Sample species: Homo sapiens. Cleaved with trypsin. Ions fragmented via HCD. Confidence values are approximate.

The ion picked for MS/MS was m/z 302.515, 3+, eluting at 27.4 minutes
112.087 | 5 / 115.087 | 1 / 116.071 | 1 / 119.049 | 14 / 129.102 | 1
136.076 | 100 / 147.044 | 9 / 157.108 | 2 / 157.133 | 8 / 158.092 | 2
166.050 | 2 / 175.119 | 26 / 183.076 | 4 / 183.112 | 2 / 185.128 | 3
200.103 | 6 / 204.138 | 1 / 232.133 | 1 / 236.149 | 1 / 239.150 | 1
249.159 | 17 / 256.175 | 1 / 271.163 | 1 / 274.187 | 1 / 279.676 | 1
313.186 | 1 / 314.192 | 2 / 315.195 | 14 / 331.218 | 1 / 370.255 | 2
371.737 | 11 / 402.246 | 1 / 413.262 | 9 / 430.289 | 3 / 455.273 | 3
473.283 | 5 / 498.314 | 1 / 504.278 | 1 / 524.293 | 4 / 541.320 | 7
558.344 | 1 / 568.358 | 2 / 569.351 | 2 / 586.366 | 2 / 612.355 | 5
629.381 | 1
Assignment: YLAQVRR - 99%
Elemental formula: C40H68N14O10
Theoretical neutral mass: 904.5243 Da
Matched intensity: 79%
Backbone bonds with an ion: 6 of 6
Source protein: Large ribosomal subunit protein mL46 (MRPL46, Q9H2W6)
Position in protein: 268-274
Species: Homo sapiens
Observed mass: 904.523 Da
Order taken from the database: none
Peak assignments: imm. R-NH3 at 112.087, imm. Y at 136.076, y1-H2O at 157.108, int(LA-CO) at 157.133, y1-NH3 at 158.092, y1 at 175.119, int(LA) at 185.128, int(AQ) at 200.103, a2 at 249.159, int(VR) at 256.175, y4-NH3++ at 271.163, y4++ at 279.676, int(LAQ) at 313.186, y2-NH3 at 314.192, y5++ at 315.195, y2 at 331.218, y6++ at 371.737, y3-NH3 at 413.262, y3 at 430.289, int(AQVR) at 455.273, y4-NH3 at 541.320, y4 at 558.344, y5-NH3 at 612.355, y5 at 629.381